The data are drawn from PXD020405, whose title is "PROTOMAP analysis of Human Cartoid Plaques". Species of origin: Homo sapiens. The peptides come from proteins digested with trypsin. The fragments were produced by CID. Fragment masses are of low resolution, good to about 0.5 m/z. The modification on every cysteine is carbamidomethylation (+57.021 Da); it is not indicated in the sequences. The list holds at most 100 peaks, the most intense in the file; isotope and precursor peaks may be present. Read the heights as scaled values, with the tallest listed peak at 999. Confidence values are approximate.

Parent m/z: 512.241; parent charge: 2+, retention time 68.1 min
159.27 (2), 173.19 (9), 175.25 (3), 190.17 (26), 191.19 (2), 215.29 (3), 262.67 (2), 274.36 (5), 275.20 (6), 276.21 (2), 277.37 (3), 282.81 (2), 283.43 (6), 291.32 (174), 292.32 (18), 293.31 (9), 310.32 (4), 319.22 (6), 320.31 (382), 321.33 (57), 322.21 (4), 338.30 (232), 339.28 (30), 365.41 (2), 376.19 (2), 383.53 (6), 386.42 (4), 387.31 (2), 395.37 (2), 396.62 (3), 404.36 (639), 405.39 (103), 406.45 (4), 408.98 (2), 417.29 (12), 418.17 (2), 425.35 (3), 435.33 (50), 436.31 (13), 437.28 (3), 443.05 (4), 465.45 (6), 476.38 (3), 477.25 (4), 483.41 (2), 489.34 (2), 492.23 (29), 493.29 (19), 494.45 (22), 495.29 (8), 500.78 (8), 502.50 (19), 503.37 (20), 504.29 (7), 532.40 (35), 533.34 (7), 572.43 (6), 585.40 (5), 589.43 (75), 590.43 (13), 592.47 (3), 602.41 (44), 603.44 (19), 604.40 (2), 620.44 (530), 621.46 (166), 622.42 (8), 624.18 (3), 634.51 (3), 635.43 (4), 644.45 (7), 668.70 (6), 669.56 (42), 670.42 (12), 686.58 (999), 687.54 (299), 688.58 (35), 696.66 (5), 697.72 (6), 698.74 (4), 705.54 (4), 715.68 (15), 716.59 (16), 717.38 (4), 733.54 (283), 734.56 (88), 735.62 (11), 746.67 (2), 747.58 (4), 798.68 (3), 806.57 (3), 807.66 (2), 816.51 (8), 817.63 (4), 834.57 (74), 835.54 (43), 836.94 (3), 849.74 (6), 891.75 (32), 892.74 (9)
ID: [+42.0106]-M[+15.9949]EGRGPYR
Reliability: high
Molecular formula: C42H66N14O14S; Calculated monoisotopic mass: 1022.4604 Da; Explained intensity: 50%; Backbone bonds with an ion: 4 of 7; From protein: TNFAIP3-interacting protein 1 (TNIP1, Q15025); Residues: 1-8; Measured neutral mass: 1022.467 Da; Residues whose order the peaks leave open: E2-R4, Y7-R8
Peak labels:
190.17: b1
291.32: a2
320.31: y2-H2O
338.30: y2
435.33: y3
436.31: y3 M+1
492.23: y4
503.37: precursor-H2O++
532.40: b4
533.34: b4 M+1
589.43: b5
590.43: b5 M+1
686.58: b6
687.54: b6 M+1
834.57: y7
835.54: y7 M+1